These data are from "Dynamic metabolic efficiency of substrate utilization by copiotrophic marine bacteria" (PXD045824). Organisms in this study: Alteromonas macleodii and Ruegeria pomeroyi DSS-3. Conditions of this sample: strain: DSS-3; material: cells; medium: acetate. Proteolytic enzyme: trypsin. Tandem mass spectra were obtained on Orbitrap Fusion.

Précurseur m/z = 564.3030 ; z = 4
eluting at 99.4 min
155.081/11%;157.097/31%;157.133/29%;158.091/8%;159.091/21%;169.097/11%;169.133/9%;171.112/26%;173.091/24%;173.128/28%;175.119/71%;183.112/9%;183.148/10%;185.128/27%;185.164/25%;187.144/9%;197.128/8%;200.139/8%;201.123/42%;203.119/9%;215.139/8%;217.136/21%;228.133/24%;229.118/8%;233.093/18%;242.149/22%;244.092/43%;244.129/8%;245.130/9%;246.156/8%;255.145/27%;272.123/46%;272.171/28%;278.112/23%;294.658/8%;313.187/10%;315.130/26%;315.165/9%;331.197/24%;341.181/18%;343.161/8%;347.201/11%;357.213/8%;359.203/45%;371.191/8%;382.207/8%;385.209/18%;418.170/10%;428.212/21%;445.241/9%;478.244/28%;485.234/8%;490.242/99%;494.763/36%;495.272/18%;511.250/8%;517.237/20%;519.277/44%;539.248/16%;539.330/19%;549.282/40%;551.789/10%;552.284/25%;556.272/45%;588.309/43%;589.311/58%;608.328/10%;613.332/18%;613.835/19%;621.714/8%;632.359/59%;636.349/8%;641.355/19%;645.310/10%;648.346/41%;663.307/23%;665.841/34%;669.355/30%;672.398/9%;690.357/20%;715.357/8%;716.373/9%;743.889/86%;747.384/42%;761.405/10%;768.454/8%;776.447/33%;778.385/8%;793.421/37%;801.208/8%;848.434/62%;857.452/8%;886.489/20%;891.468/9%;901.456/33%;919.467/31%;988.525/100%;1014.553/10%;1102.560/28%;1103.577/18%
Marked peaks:
- 175.119: y1 +R
- 347.201: y3 +AT
- 478.244: y4 +M
- 549.282: y5 +A
- 648.346: y6 +V
- 776.447: y7 +K
- 891.468: y8 +D
- 988.525: y9 +P
- 494.763: y9^2+
- 1102.560: y10 +N
- 551.789: y10^2+
- 608.328: y11^2+ +L
- 665.841: y12^2+ +D
- 743.889: y14^2+ +GV
- 793.421: y15^2+ +V
- 185.128: b2 +LA
- 242.149: b3 +G
- 313.187: b4 +A
- 428.212: b5 +D
- 556.272: b6 +Q
- 669.355: b7 +I
- 158.091: y1-17
- 539.248: b6-17
- 157.133: a2
- 244.092: internal-GAD
- 272.123: internal-GVD
- 315.130: internal-ADQ
- 341.181: internal-PDK
- 343.161: internal-DLN
- 371.191: internal-VGVD
- 385.209: internal-GVDL
Best candidate: LAGADQIVGVDLNPDKVAMATR (very high)
PTMs: none
Chemical formula: C96H164N28O32S
Precursor error: +1.9 ppm
Explained intensity: 40%
Bonds covered: 18 of 21
Observed mass: 2253.183 Da
Residues the ladder does not order: L1-A2, G9-V10, A20-T21